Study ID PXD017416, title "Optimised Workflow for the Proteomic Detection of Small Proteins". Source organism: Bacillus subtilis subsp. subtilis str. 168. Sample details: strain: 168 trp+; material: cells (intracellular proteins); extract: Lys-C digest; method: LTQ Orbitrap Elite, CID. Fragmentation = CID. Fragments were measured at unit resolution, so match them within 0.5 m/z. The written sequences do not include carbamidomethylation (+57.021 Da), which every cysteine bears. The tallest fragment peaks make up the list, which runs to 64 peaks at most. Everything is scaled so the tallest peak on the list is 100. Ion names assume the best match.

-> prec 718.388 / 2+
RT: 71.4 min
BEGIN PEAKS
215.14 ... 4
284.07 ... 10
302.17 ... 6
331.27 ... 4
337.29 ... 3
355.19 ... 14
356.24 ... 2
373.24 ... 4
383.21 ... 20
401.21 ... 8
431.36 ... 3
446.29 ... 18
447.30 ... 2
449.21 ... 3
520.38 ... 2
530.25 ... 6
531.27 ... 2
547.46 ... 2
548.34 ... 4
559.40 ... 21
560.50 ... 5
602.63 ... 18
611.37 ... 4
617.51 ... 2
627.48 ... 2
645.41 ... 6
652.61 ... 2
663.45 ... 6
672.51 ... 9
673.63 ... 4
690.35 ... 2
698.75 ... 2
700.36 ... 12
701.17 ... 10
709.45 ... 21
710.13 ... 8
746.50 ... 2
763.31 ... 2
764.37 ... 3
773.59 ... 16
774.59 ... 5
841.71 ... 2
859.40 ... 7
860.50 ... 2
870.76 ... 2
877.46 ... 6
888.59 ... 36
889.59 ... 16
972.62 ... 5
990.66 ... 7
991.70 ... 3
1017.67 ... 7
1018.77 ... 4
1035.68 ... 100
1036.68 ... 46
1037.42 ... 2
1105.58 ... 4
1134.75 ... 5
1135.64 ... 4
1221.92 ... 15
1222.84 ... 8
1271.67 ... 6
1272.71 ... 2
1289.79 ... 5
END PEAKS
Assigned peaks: {"y3+": 331.27, "y4+": 446.29, "y5+": 559.40, "y6+": 672.51, "y7+": 773.59, "y8+": 888.59, "y9+": 1035.68, "y10+": 1134.75, "y11+": 1221.92, "b2+": 215.14, "b3+": 302.17, "b4+": 401.21, "b5+": 548.34, "b6+": 663.45, "b7+": 764.37, "b8+": 877.46, "b9+": 990.66, "b10+": 1105.58, "b12+": 1289.79, "y9-H2O+": 1017.67, "y11-H2O++": 602.63, "b3-H2O+": 284.07, "b4-H2O+": 383.21, "b6-H2O+": 645.41, "b7-H2O+": 746.50, "b9-H2O+": 972.62, "b12-H2O+": 1271.67, "a4+": 373.24, "a5+": 520.38, "precursor-H2O++": 709.45, "y4+ isotope": 447.30, "y5+ isotope": 560.50, "y6+ isotope": 673.63, "y7+ isotope": 774.59, "y8+ isotope": 889.59, "b9+ isotope": 991.70, "y9-H2O+ isotope": 1018.77, "y9+ isotope": 1036.68, "y10+ isotope": 1135.64, "y11+ isotope": 1222.84, "b12-H2O+ isotope": 1272.71}
Interpretation: VDSVFDTILDALK
ID confidence: 99%
Modified residues: none; Chemical formula: C65H106N14O22; Calculated mass: 1434.7606 Da; Matched intensity: 83%; Backbone bonds with an ion: 10 of 12; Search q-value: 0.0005; Protein: DNA-binding protein HU 1 (hbs, P08821); Position in protein: 25-37; Neutral mass: 1434.761 Da; Termini: one end was not made by the enzyme; Order not shown by the fragments: V1-D2, A11-L12